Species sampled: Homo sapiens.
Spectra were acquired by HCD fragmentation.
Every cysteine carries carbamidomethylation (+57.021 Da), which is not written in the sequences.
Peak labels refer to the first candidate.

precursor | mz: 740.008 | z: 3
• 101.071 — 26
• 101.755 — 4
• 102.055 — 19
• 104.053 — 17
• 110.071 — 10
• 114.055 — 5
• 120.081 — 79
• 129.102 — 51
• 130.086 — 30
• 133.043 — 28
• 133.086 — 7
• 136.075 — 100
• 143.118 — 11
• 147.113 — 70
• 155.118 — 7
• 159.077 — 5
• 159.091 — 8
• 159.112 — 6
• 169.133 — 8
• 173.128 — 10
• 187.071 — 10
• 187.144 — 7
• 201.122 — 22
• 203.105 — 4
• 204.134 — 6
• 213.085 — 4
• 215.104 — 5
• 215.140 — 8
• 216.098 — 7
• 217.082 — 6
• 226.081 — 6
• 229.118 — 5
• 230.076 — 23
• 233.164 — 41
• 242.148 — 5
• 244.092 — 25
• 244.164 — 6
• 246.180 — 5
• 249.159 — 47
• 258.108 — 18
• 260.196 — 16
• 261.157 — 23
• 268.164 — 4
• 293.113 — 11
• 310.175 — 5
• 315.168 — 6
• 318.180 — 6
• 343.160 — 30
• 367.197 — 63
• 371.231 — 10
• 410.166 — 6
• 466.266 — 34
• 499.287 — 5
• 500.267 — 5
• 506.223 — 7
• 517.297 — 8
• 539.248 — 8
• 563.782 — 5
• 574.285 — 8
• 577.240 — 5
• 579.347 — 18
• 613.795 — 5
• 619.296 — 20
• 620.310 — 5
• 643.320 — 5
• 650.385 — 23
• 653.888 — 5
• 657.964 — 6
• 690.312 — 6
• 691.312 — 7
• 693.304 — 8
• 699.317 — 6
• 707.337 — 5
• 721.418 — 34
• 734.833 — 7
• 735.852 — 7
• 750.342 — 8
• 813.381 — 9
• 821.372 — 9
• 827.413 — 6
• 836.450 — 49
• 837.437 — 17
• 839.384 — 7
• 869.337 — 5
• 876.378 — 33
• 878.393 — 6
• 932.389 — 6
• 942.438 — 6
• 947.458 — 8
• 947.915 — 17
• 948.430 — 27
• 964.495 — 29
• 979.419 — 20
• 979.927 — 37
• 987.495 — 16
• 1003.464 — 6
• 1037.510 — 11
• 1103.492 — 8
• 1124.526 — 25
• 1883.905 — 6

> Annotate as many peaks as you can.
{"147.113": "y1", "310.175": "y2", "367.197": "y3", "466.266": "y4", "579.347": "y5", "650.385": "y6", "721.418": "y7", "836.450": "y8", "964.495": "y9", "1124.526": "y10", "699.317": "y13(2+)", "734.833": "y14(2+)", "506.223": "b4", "619.296": "b5", "750.342": "b6", "821.372": "b7", "129.102": "y1-18", "130.086": "y1-17", "690.312": "y13-18(2+)", "249.159": "a2", "244.092": "int ADG", "258.108": "int DAA", "343.160": "int IDN", "101.071": "imm. Q", "104.053": "imm. M", "133.043": "imm. C(cam)", "136.075": "imm. Y"}

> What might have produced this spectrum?
YIDNLMADGTCQDAAIVGYK [very strong]